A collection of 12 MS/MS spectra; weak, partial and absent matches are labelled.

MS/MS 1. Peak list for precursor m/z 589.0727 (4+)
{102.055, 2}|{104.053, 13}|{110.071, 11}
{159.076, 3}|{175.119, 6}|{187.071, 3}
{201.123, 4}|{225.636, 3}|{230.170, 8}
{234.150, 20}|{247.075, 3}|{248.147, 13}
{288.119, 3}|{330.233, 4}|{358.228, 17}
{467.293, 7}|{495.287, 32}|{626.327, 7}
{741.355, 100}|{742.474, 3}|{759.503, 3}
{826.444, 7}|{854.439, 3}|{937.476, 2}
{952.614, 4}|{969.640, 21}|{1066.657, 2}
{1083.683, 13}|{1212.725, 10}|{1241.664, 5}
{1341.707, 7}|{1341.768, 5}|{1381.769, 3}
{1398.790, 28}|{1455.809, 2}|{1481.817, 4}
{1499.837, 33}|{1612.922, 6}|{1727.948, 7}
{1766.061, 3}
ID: [TMT6plex]-QHMDITGEENPLNK[TMT6plex]LR - firm
Mods: a TMT 6/10/11-plex tag on the N-terminus and a TMT 6/10/11-plex tag on K14; Backbone bonds with an ion: 12 of 15; Source protein: Aminopeptidase B (RNPEP, Q9H4A4); Measured neutral mass: 2352.262 Da
Peaks accounted for:
mz,ion
102.06,immonium E
104.05,immonium M
110.07,immonium H
159.08,int TG
175.12,y1
187.07,int GE
230.17,whole tag
247.08,int MD
248.15,b2^2+
288.12,int TGE
330.23,a1
358.23,b1
467.29,a2
495.29,b2
626.33,b3
741.36,b4
742.47,y4-NH3
759.50,y4
826.44,a5
854.44,b5
937.48,b6-H2O
952.61,y6-NH3
969.64,y6
1066.66,y7-NH3
1083.68,y7
1212.73,y8
1341.77,y9
1381.77,y10-NH3
1398.79,y10
1481.82,y11-H2O
1499.84,y11
1612.92,y12
1727.95,y13

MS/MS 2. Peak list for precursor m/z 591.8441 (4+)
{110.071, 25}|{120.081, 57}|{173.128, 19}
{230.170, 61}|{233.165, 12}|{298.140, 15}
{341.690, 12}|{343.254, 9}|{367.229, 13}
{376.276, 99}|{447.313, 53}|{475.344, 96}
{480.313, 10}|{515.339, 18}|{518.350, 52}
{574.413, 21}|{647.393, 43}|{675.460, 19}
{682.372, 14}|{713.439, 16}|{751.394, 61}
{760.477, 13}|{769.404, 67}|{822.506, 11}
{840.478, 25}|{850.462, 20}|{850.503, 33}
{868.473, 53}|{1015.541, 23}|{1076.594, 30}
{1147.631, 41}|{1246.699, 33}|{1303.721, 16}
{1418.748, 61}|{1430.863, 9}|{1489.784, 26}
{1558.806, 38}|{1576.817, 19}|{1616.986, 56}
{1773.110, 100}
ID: [TMT6plex]-VSVPTHPEAVGDASLTVVK[TMT6plex] - firm
Mods: a TMT 6/10/11-plex tag on the N-terminus and a TMT 6/10/11-plex tag on K19; Backbone bonds with an ion: 14 of 18; Source protein: Versican core protein (VCAN, P13611); Measured neutral mass: 2363.347 Da
Peaks accounted for:
mz,ion
110.07,immonium H
230.17,whole tag
298.14,int PEA
376.28,y1
475.34,y2
515.34,b3
574.41,y3
675.46,y4
713.44,b5
822.51,a6
850.50,b6
868.47,y15-NH3^2+
1076.59,b8
1147.63,b9
1246.70,b10
1303.72,b11
1418.75,b12
1489.78,b13
1558.81,b14-H2O
1576.82,b14

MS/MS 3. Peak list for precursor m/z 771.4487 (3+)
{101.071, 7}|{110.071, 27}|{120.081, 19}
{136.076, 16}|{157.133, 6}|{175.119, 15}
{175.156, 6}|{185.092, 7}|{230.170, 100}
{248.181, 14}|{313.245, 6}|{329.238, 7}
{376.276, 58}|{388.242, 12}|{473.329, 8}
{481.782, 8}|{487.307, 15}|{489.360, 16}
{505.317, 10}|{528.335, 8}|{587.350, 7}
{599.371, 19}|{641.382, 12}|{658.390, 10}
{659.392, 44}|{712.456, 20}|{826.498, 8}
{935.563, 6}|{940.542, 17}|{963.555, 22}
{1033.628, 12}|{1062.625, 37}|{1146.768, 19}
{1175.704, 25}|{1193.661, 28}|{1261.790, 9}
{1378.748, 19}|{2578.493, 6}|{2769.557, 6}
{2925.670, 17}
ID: [TMT6plex]-ALNALNNLSVNVENQIK[TMT6plex] - good
Mods: a TMT 6/10/11-plex tag on the N-terminus and a TMT 6/10/11-plex tag on K17; Backbone bonds with an ion: 7 of 16; Source protein: Armadillo repeat-containing protein 10 (ARMC10, Q8N2F6); Measured neutral mass: 2311.324 Da
Peaks accounted for:
mz,ion
101.07,immonium Q
230.17,whole tag
376.28,y1
489.36,y2
528.34,b3
599.37,b4
712.46,b5
826.50,b6
940.54,b7

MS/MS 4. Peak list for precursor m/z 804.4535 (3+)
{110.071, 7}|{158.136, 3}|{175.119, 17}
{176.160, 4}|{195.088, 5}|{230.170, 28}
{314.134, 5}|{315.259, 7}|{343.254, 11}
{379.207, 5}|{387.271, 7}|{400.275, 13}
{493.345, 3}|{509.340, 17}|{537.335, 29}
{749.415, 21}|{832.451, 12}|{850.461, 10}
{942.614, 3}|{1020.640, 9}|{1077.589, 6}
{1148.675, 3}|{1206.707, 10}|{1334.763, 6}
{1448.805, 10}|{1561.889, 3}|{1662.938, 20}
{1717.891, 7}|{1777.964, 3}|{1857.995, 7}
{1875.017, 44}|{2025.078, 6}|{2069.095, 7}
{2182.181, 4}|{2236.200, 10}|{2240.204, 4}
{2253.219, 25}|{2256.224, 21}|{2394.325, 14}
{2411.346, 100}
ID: [TMT6plex]-LGHPDTLNQGEFK[TMT6plex]ELVR - firm
Mods: a TMT 6/10/11-plex tag on the N-terminus and a TMT 6/10/11-plex tag on K13; Backbone bonds with an ion: 12 of 16; Source protein: Protein S100-A9 (S100A9, P06702); Measured neutral mass: 2410.339 Da
Peaks accounted for:
mz,ion
110.07,immonium H
175.12,y1
195.09,int GH
230.17,whole tag
314.13,int PDT
315.26,a1
343.25,b1
387.27,y3
400.28,b2
509.34,a3
537.34,b3
749.42,b5
832.45,b6-H2O
850.46,b6
1020.64,y6
1077.59,b8
1206.71,y8
1334.76,y9
1448.81,y10
1561.89,y11
1662.94,y12
1777.96,y13
1858.00,y14-NH3
1875.02,y14
2025.08,b14
2069.10,y16
2411.35,precursor

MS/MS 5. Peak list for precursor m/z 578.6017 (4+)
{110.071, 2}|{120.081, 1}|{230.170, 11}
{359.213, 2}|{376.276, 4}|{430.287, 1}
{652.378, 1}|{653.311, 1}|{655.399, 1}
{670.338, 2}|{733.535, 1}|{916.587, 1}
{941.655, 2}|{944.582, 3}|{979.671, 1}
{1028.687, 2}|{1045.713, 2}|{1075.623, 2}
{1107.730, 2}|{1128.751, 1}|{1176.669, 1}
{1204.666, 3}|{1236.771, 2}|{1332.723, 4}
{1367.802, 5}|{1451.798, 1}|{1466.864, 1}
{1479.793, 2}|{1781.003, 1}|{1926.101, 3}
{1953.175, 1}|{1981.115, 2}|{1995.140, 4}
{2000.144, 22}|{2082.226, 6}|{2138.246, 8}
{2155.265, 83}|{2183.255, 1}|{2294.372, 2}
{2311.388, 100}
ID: [TMT6plex]-EVK[TMT6plex]EMEQFVK[TMT6plex]K[TMT6plex] - good
Mods: a TMT 6/10/11-plex tag on the N-terminus, a TMT 6/10/11-plex tag on K3, a TMT 6/10/11-plex tag on K10 and a TMT 6/10/11-plex tag on K11; Backbone bonds with an ion: 8 of 10; Source protein: Testin (TES, Q9UGI8); Measured neutral mass: 2310.378 Da
Peaks accounted for:
mz,ion
120.08,immonium F
230.17,whole tag
359.21,b1
376.28,y1
430.29,a2
733.54,y2
916.59,a4
944.58,b4
979.67,y4
1075.62,b5
1107.73,y5
1176.67,a6
1204.67,b6
1236.77,y6
1332.72,b7
1367.80,y7
1451.80,a8
1479.79,b8
1953.18,y10
2311.39,precursor

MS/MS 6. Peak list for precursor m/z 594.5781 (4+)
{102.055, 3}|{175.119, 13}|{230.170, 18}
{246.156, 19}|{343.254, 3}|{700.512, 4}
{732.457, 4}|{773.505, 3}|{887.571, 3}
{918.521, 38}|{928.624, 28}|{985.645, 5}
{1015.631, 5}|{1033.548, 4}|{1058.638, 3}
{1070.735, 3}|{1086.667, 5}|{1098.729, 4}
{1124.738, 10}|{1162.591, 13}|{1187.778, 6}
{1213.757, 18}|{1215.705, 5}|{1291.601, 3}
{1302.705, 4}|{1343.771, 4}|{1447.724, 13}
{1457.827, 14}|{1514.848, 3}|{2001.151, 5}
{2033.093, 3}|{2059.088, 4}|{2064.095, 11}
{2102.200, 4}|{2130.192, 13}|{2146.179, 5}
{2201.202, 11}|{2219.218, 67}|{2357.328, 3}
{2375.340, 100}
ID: [TMT6plex]-K[TMT6plex]ATQQAEQLSNELATER - good
Mods: a TMT 6/10/11-plex tag on the N-terminus and a TMT 6/10/11-plex tag on K1; Backbone bonds with an ion: 6 of 16; Source protein: Myosin-11 (MYH11, P35749); Measured neutral mass: 2374.283 Da
Peaks accounted for:
mz,ion
102.06,immonium E
175.12,y1
230.17,whole tag
887.57,b4
1015.63,b5
1086.67,b6
1215.71,b7
1343.77,b8

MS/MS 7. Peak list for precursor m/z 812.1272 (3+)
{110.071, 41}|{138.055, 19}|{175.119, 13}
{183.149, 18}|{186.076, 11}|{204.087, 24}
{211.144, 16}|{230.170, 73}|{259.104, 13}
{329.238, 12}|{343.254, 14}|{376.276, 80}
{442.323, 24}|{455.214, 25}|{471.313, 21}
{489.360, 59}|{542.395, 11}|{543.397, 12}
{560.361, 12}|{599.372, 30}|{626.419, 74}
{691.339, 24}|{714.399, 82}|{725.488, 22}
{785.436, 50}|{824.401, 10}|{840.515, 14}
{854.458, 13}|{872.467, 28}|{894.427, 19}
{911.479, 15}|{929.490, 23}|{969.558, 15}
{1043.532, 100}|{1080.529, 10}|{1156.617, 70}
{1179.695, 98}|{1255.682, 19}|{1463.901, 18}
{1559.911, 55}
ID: [TMT6plex]-AGLQDASGNLVPLEDVHIK[TMT6plex] - firm
Mods: a TMT 6/10/11-plex tag on the N-terminus and a TMT 6/10/11-plex tag on K19; Backbone bonds with an ion: 15 of 18; Source protein: Protein mono-ADP-ribosyltransferase PARP4 (PARP4, Q9UKK3); Measured neutral mass: 2433.360 Da
Peaks accounted for:
mz,ion
110.07,immonium H
183.15,int PL-CO
211.14,int PL
230.17,whole tag
259.10,int SGN
376.28,y1
455.21,int PLED
471.31,b3
489.36,y2
599.37,b4
626.42,y3
691.34,int PLEDVH
714.40,b5
725.49,y4
785.44,b6
840.52,y5
854.46,b7-H2O
872.47,b7
911.48,b8-H2O
929.49,b8
969.56,y6
1043.53,b9
1156.62,b10
1179.70,y8
1255.68,b11

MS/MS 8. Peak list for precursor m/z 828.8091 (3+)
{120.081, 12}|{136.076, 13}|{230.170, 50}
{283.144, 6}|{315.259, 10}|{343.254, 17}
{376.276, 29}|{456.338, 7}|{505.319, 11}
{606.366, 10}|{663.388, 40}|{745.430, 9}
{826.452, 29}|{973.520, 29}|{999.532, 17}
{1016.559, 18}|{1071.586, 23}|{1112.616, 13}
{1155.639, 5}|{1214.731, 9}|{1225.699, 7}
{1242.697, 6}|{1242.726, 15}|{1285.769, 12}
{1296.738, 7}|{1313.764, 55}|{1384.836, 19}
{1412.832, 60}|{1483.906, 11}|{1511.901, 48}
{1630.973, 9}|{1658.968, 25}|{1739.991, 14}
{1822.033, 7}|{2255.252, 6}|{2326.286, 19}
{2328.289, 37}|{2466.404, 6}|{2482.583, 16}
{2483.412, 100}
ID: [TMT6plex]-IISSDRDLLAVVFYGTEK[TMT6plex] - firm
Mods: a TMT 6/10/11-plex tag on the N-terminus and a TMT 6/10/11-plex tag on K18; Backbone bonds with an ion: 13 of 17; Source protein: X-ray repair cross-complementing protein 6 (XRCC6, P12956); Measured neutral mass: 2483.405 Da
Peaks accounted for:
mz,ion
120.08,immonium F
136.08,immonium Y
230.17,whole tag
315.26,a1
343.25,b1
376.28,y1
456.34,b2
505.32,y2
606.37,y3
663.39,y4
745.43,b5
826.45,y5
973.52,y6
999.53,b7-NH3
1016.56,b7
1071.59,y17^2+
1112.62,b8-NH3
1214.73,a9
1225.70,b9-NH3
1242.70,y9
1242.73,b9
1285.77,a10
1296.74,b10-NH3
1313.76,b10
1384.84,a11
1412.83,b11
1483.91,a12
1511.90,b12
1630.97,a13
1658.97,b13
1739.99,y13
1822.03,b14

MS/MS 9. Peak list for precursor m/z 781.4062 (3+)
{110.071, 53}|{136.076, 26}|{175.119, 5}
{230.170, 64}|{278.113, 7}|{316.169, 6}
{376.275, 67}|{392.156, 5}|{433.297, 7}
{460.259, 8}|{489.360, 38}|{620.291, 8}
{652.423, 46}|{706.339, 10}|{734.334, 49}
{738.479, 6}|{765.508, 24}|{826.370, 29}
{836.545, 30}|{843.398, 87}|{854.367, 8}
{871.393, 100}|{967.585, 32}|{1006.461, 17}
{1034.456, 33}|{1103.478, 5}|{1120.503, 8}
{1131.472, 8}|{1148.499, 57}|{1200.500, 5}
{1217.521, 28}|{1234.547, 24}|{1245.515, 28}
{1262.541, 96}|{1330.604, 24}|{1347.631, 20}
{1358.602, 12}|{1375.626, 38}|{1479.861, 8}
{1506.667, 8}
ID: [TMT6plex]-TEC[Carbamidomethyl]NHYNNIMALYLK[TMT6plex] - firm
Mods: a TMT 6/10/11-plex tag on the N-terminus, carbamidomethylation on C3 and a TMT 6/10/11-plex tag on K15; Backbone bonds with an ion: 13 of 14; Source protein: DNA damage-binding protein 1 (DDB1, Q16531); Measured neutral mass: 2341.197 Da
Peaks accounted for:
mz,ion
110.07,immonium H
136.08,immonium Y
230.17,whole tag
278.11,int YN
316.17,int IMA
376.28,y1
392.16,int YNN
460.26,b2
489.36,y2
620.29,b3
652.42,y3
706.34,a4
734.33,b4
765.51,y4
836.55,y5
843.40,a5
854.37,b5-NH3
871.39,b5
967.59,y6
1006.46,a6
1034.46,b6
1120.50,a7
1131.47,b7-NH3
1148.50,b7
1234.55,a8
1245.52,b8-NH3
1262.54,b8
1347.63,a9
1358.60,b9-NH3
1375.63,b9
1506.67,b10

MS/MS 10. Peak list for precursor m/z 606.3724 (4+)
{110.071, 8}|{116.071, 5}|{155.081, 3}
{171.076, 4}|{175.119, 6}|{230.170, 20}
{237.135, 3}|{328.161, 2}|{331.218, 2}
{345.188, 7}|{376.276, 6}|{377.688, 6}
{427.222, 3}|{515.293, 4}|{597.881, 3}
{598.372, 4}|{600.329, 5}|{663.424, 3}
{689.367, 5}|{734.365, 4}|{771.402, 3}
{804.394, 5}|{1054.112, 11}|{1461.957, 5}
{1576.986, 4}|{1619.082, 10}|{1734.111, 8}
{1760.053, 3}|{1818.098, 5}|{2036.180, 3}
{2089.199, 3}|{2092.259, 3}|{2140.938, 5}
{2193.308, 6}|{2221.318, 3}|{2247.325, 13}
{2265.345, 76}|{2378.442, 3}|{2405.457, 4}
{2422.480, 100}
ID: [TMT6plex]-TATADDK[TMT6plex]K[TMT6plex]LQSSLK[TMT6plex] - good
Mods: a TMT 6/10/11-plex tag on the N-terminus, a TMT 6/10/11-plex tag on K7, a TMT 6/10/11-plex tag on K8 and a TMT 6/10/11-plex tag on K14; Backbone bonds with an ion: 5 of 13; Source protein: Transcription factor BTF3 homolog 4 (BTF3L4, Q96K17); Measured neutral mass: 2421.460 Da
Peaks accounted for:
mz,ion
230.17,whole tag
331.22,b1
376.28,y1
663.42,y4
689.37,b5
804.39,b6
1619.08,y8
1734.11,y9
1760.05,b10
2092.26,y13
2422.48,precursor

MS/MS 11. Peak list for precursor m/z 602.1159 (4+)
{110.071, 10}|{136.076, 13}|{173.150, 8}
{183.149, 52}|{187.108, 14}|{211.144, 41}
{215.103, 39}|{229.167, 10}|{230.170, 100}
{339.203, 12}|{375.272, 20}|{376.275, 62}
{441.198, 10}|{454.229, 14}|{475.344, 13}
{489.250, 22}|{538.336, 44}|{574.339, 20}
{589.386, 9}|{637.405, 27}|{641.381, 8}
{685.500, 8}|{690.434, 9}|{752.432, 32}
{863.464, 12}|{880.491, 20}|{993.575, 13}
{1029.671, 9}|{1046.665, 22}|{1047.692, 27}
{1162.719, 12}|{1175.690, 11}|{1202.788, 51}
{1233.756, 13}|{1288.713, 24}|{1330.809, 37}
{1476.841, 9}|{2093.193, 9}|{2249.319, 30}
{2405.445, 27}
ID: [TMT6plex]-SK[TMT6plex]QLEEDIAAK[TMT6plex]EK[TMT6plex] - tentative
Measured neutral mass: 2404.434 Da
Peaks accounted for:
mz,ion
230.17,whole tag
376.28,y1
1288.71,b7
2405.45,precursor

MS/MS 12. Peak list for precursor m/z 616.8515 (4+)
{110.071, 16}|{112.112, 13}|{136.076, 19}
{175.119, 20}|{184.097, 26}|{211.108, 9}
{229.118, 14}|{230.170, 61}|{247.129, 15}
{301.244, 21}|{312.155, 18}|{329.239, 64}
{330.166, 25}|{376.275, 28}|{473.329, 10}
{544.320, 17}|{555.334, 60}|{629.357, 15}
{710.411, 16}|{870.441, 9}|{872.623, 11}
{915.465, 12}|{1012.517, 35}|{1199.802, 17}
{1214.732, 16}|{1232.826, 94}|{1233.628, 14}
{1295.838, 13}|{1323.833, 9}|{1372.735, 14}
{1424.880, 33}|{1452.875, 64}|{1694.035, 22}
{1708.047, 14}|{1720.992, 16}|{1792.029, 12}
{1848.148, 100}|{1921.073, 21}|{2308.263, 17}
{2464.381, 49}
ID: [TMT6plex]-RPIPC[Carbamidomethyl]K[TMT6plex]LEPGGGAEAQAVR - good
Mods: a TMT 6/10/11-plex tag on the N-terminus, carbamidomethylation on C5 and a TMT 6/10/11-plex tag on K6; Backbone bonds with an ion: 8 of 18; Source protein: Filamin-C (FLNC, Q14315); Measured neutral mass: 2463.377 Da
Peaks accounted for:
mz,ion
175.12,y1
230.17,whole tag
544.32,y5
555.33,b11^3+
915.47,y10
1012.52,y11
1295.84,a7
1323.83,b7
1424.88,a8
1452.88,b8
1720.99,b12
1792.03,b13
1921.07,b14
2464.38,precursor

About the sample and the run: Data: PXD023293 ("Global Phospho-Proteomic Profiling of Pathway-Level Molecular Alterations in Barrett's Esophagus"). The material is from Homo sapiens. Proteins were digested with trypsin. Measurements were performed with Q Exactive HF-X as the instrument. Charge deconvolution was applied to those fragments whose charge was readable.